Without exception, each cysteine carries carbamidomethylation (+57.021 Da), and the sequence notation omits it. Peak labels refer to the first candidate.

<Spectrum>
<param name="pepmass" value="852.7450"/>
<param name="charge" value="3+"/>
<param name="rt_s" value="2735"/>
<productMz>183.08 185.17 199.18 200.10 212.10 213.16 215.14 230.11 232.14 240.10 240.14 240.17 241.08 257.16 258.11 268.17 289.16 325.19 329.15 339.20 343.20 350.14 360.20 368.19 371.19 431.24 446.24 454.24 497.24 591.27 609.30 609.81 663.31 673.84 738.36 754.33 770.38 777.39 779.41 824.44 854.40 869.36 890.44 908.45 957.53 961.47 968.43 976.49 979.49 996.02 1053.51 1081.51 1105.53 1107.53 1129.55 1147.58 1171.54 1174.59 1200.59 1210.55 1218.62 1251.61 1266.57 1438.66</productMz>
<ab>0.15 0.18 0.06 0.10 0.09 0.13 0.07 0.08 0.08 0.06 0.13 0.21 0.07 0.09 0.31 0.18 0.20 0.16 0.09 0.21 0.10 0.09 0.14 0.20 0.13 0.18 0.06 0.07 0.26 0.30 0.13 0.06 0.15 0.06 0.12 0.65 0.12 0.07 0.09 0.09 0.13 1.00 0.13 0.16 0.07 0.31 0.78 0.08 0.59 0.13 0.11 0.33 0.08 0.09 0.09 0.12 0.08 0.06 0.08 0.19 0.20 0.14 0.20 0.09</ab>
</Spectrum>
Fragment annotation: 232.14 y2 +GR, 289.16 y3 +G, 360.20 y4 +A, 431.24 y5 +A, 591.27 y6 +C, 754.33 y7 +Y, 869.36 y8 +D, 968.43 y9 +V, 1081.51 y10 +L, 1210.55 y11 +E, 258.11 b3 +EAG, 371.19 b4 +I, 908.45 b9, 979.49 b10 +A, 1147.58 b12 +PA, 1218.62 b13 +A, 609.81 b13^2+, 673.84 b14^2+ +Q, 738.36 b15^2+ +E, 183.08 b2-H2O, 240.10 b3-H2O, 890.44 b9-H2O, 961.47 b10-H2O, 1200.59 b13-H2O, 230.11 a3, 343.20 a4, 185.17 internal LV-CO, 200.10 internal AQ, 213.16 internal LV, 215.14 internal IT, 240.14 internal AAP, 329.15 internal AQE, 368.19 internal PAAQ, 497.24 internal PAAQE
Peptide call: EAGITVEHAAPAAQELVDYCAAGGR - near certain, 99%
Modifications: only the fixed ones | Matched intensity: 70% | Source protein: Nucleoside triphosphate pyrophosphohydrolase (OGH68_14275, A0ABY6I6B1) | Observed mass: 2555.213 Da | Residues whose order the peaks leave open: E1-G3, T5-A9, P11-A12, G24-R25

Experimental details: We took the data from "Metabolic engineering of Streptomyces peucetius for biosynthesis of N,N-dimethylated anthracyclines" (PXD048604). The origin of the sample is Streptomyces peucetius subsp. caesius. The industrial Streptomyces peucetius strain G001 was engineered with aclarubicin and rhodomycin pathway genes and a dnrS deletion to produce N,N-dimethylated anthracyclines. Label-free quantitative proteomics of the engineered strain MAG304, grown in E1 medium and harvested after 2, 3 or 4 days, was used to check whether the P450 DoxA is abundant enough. Digestion was done with trypsin. The instrument was Q Exactive HF, and the fragmentation method was HCD.